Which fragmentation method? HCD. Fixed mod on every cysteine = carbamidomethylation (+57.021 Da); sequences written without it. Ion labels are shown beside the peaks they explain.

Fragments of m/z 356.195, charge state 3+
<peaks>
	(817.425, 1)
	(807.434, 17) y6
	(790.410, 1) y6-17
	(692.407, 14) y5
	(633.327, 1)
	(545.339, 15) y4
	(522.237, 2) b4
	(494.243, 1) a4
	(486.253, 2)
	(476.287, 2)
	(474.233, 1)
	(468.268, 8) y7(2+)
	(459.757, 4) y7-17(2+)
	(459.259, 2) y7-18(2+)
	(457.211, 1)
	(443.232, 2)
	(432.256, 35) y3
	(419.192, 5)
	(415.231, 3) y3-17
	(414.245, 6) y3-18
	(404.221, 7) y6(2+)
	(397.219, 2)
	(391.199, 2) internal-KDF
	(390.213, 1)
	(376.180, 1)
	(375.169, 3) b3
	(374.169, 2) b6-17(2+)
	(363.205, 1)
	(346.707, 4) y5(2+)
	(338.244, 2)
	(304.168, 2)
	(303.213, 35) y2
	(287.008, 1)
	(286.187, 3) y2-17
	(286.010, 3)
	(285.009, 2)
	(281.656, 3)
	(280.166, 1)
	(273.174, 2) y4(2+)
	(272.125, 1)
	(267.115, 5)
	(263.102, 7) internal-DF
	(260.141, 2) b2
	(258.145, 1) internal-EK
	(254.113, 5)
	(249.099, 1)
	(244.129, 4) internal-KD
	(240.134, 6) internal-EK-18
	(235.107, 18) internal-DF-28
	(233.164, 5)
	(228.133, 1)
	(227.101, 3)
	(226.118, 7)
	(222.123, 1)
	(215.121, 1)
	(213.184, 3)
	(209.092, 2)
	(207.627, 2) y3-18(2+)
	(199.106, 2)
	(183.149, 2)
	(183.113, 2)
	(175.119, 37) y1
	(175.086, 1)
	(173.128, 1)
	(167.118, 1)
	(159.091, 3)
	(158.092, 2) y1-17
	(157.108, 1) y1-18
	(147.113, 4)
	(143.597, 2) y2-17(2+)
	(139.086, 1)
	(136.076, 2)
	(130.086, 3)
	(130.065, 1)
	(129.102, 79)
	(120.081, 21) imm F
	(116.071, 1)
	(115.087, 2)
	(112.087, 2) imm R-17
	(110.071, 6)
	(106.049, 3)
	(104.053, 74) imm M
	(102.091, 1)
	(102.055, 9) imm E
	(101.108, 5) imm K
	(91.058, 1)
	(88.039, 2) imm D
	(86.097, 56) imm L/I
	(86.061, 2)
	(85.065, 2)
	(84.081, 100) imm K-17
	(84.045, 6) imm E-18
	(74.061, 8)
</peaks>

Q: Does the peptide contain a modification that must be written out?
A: No, there is none to report.

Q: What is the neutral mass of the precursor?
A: The m/z less the proton mass (1.00728), all multiplied by 3, is 1065.563 Da.

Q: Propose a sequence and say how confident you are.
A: MKDFLEKR (near certain)

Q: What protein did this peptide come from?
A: Cilia- and flagella-associated protein 161 (CFAP161, Q6P656), residues 26 to 33.

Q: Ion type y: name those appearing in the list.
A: y1, y2, y3, y4, y5, y6 and y7.

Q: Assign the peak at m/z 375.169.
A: The signal at m/z 375.169 is annotated b3: the first 3 residues (MKD), charge 1+.